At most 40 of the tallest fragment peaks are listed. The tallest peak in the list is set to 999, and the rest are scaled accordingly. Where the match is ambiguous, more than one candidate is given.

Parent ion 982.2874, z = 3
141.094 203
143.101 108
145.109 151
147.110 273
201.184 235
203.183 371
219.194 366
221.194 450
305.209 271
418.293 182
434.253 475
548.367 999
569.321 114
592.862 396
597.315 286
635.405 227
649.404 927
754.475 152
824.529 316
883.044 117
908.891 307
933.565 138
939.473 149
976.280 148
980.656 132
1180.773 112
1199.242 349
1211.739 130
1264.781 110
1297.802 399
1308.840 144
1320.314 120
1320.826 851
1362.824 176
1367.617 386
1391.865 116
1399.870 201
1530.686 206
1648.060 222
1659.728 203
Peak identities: y2 (548.367), y3 (980.656), y5 (1180.773), y7 (1308.840), y10 (1648.060), y10^2 (824.529), b1 (418.293), b5^2 (592.862), b6 (1297.802), b6^2 (649.404), b11^2 (883.044), b12^2 (933.565), b14^2 (1199.242), precursor-H2O^3 (976.280), whole tag (305.209)
Top hit: (itraq8)-LNK(itraq8)YGIP(ox)LLGATVK(itraq8)PK(itraq8) [tentative, 60%]; else other [tentative, 40%]

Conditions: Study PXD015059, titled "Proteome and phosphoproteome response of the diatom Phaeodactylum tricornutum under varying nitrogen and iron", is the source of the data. Source organism: Phaeodactylum tricornutum. The sample: material: cells. Proteolytic enzyme: trypsin. These spectra were measured on LTQ Orbitrap Velos.